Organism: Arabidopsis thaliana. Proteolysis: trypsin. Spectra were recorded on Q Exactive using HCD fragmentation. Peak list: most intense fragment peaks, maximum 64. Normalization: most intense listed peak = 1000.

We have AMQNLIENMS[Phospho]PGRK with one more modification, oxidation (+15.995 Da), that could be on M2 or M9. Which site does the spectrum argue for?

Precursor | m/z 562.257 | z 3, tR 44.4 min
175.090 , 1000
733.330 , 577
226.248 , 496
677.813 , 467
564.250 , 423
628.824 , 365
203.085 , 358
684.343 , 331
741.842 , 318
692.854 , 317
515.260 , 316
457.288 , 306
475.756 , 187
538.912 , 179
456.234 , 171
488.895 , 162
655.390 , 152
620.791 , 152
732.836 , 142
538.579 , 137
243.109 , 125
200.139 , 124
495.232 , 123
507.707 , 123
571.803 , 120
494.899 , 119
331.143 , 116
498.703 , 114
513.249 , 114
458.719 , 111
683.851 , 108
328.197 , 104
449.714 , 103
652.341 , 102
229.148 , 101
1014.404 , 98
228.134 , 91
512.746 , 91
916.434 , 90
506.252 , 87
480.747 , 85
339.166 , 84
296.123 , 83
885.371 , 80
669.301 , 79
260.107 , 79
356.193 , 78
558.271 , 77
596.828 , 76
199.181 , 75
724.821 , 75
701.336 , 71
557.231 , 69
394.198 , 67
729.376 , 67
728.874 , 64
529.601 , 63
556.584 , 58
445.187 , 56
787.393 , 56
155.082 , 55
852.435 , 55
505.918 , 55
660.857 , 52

The modification sits at M9, so the peptide is AMQNLIENM[Oxidation]S[Phospho]PGRK. On the basis of b2 at 203.085, y9^2 at 564.250 and y11^2 at 677.813, the site that fits is M9, not M2.

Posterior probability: 99%
Labelled peaks:
ion	m/z
int PG	155.082
a2	175.090
int NL-28	200.139
b2	203.085
int NL	228.134
y4^2	229.148
int QN	243.109
int MQ	260.107
b3	331.143
int QNL	356.193
y7-98^2	394.198
b4	445.187
y4	457.288
y8-98^2	458.719
y12^3	494.899
y12^3 M+1	495.232
y8-18^2	498.703
y8^2	507.707
y9-98^2	515.260
precursor-98^3	529.601
y13^3	538.579
y13^3 M+1	538.912
precursor-17^3	556.584
b5	558.271
y9^2	564.250
y10-98^2	571.803
y10^2	620.791
y11-98^2	628.824
y11-17^2	669.301
y11^2	677.813
y12-98^2	692.854
y12-18^2	732.836
y12-17^2	733.330
y12^2	741.842
y7-98	787.393
y7	885.371
y8-98	916.434
y8	1014.404